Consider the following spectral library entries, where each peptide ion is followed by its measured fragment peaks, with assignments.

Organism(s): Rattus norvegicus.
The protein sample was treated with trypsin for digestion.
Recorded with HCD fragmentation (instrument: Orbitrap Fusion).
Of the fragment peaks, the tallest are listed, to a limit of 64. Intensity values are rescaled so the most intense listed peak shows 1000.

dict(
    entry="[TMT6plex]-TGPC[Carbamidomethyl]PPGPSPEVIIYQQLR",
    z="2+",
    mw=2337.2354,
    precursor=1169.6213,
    peak_list=[(120.081,60),(136.075,139,"immonium Y"),(138.055,233),(155.081,81),(158.092,95,"y1-NH3"),(167.081,61),(173.149,83),(175.119,212,"y1"),(176.160,61),(186.153,86),(188.159,124),(199.108,125),(227.103,221),(230.170,1000,"intact tag"),(230.176,65),(248.181,248),(252.134,116,"internal-PPG"),(273.212,78),(287.192,163),(292.129,97),(298.176,64),(303.223,199,"a1"),(315.111,84,"internal-GPC[Carbamidomethyl]"),(321.156,127),(326.171,336,"internal-PEV"),(331.218,333,"b1"),(339.167,63,"internal-PGPS"),(344.213,70),(345.198,135),(388.240,335,"b2"),(403.161,62),(408.226,69),(411.187,99,"internal-PSPE"),(418.208,60),(436.219,72,"internal-PPGPS"),(439.256,129,"internal-PEVI"),(552.339,103,"internal-PEVII"),(554.315,173),(565.261,84,"internal-PGPSPE"),(607.378,74),(617.328,687,"a4"),(636.333,87),(645.324,431,"b4"),(662.314,187),(664.330,120),(707.384,118,"y5"),(714.386,65),(733.389,137),(761.383,110),(776.409,100),(777.413,159),(820.467,120,"y6"),(846.473,128),(874.465,71),(890.498,68),(896.449,140,"b7"),(987.553,88),(1032.619,216,"y8"),(1080.533,82,"b9"),(1258.714,189,"y10"),(1345.749,66,"y11"),(1442.805,81,"y12"),(1499.822,75,"y13"),(1596.874,118,"y14")]
)
Reliability: 99%